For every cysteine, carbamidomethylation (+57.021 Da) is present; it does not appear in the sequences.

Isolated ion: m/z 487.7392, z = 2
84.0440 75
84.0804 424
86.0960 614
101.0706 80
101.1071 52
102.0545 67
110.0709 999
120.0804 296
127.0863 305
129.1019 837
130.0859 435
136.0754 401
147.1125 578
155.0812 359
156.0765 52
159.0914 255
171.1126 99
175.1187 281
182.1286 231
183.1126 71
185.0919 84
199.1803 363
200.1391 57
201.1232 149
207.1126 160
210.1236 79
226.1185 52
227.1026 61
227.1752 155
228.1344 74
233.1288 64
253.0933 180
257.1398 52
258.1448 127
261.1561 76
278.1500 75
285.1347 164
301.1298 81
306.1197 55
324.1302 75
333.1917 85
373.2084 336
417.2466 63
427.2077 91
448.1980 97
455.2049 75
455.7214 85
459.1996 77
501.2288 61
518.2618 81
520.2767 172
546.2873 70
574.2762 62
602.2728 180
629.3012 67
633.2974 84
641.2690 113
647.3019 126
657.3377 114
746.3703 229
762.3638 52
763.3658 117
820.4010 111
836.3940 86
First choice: GPYHFPEK [high]
Modified residues: none
Chemical formula: C47H63N11O12
Error: -2.0 ppm
Bond coverage: 5 of 7
Peptide ends: one end was not made by the enzyme
Order not shown by the fragments: G1-P2, P6-E7
Assignments:
mz,ion
147.1125,y(1)
373.2084,y(3)
520.2767,y(4)
657.3377,y(5)
820.4010,y(6)
155.0812,b(2)
455.2049,b(4)
602.2728,b(5)
129.1019,y(1)-H2O
130.0859,y(1)-NH3
258.1448,y(2)-H2O
127.0863,a(2)
427.2077,a(4)
574.2762,a(5)
448.1980,internal YHF
84.0440,immonium E-H2O
84.0804,immonium K-NH3
101.1071,immonium K
102.0545,immonium E
110.0709,immonium H
120.0804,immonium F
136.0754,immonium Y

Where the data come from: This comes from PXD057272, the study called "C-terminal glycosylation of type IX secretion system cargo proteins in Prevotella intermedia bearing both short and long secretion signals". Derived from Prevotella intermedia ATCC 25611 = DSM 20706. Digested with trypsin. Acquired on Orbitrap Fusion Lumos.